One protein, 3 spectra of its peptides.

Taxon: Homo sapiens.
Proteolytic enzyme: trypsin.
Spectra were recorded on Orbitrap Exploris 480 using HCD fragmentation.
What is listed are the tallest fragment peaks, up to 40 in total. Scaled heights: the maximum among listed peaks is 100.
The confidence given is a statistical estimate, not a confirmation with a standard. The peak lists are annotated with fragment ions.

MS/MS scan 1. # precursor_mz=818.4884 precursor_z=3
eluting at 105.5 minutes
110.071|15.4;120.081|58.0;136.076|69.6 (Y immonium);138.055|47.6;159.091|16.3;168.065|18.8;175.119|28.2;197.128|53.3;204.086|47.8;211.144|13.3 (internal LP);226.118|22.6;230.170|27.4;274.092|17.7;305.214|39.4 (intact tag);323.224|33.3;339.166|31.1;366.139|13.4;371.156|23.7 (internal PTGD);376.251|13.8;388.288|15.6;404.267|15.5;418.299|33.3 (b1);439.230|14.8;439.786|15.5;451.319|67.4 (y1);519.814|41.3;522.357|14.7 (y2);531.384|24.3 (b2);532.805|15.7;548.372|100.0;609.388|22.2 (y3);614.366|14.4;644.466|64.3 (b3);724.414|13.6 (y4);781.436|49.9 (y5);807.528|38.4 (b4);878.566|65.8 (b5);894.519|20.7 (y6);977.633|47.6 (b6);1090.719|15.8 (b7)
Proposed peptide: (tmtpro)-LLIYAVLPTGDVIGDSAK(tmtpro) [secure]

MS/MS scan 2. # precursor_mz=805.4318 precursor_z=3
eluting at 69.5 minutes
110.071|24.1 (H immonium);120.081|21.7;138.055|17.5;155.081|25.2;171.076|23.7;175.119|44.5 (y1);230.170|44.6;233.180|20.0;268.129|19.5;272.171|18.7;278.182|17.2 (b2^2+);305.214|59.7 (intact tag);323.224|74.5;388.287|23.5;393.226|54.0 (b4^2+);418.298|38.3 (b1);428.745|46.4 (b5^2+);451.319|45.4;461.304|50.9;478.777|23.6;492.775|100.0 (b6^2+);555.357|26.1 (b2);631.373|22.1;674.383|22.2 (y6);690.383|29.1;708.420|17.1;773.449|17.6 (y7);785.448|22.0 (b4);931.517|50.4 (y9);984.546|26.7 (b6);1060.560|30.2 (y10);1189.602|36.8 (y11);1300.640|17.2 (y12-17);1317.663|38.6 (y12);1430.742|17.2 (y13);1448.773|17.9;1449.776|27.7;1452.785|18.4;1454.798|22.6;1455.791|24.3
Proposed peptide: (tmtpro)-LHTEAQIQEEGTVVELTGR [secure]

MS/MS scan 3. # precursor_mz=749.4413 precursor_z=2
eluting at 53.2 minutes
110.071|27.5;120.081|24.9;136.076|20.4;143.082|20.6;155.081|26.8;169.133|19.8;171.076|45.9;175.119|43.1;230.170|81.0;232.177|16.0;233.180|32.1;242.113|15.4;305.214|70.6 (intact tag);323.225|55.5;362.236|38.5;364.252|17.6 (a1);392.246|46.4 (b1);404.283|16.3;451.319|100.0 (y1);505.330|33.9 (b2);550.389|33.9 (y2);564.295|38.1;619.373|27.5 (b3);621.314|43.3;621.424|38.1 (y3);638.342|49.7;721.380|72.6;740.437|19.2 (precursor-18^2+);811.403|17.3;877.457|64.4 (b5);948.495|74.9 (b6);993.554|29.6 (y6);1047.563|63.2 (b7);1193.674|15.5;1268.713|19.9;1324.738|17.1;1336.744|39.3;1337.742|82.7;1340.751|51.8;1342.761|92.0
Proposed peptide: (tmtpro)-SLNEEAVK(tmtpro) [secure]

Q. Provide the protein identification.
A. Alpha-2-macroglobulin (A2M, P01023).

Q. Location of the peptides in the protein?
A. LHTEAQIQEEGTVVELTGR (320-338), LLIYAVLPTGDVIGDSAK (540-557), SLNEEAVK (1169-1176).

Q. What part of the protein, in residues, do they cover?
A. Residues covered: 45; residues in the protein: 1474; coverage: 3%.